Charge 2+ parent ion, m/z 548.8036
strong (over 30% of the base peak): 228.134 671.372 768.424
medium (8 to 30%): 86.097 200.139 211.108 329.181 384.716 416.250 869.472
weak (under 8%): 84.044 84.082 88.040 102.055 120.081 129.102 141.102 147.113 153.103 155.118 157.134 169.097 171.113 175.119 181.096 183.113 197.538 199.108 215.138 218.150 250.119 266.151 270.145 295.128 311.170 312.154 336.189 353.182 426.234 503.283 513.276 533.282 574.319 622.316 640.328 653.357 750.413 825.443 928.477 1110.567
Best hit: NLTPPASPTAK - 0.99
Chemical formula: C48H81N13O16 | Monoisotopic mass: 1095.5924 Da | Mass error: +0.2 ppm | Bond coverage: 8 of 10 | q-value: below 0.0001 | From protein: Guanine nucleotide-exchange factor SEC12 (SMACR_06448, A0A8S8ZIM4) | Organism: Sordaria macrospora | Observed mass: 1095.593 Da
Annotation: Imm-K-NH3 = 84.082; Imm-L/I = 86.097; y1-H2O = 129.102; int PA-CO = 141.102; y1 = 147.113; int PA = 169.097; int TP-CO = 171.113; int TP-H2O = 181.096; int TP = 199.108; a2 = 200.139; b2-NH3 = 211.108; int LT = 215.138; y2 = 218.150; b2 = 228.134; int PPA = 266.151; int PTA = 270.145; b3-H2O = 311.170; b3-NH3 = 312.154; b3 = 329.181; y7++ = 336.189; int PPAS = 353.182; y8++ = 384.716; y4 = 416.250; b4 = 426.234; y5 = 503.283; y6 = 574.319; y7-H2O = 653.357; y7 = 671.372; y8-H2O = 750.413; y8 = 768.424; y9 = 869.472

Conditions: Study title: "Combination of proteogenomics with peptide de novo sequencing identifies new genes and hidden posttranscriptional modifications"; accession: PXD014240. The sample was obtained from Sordaria macrospora. Proteolysis: trypsin.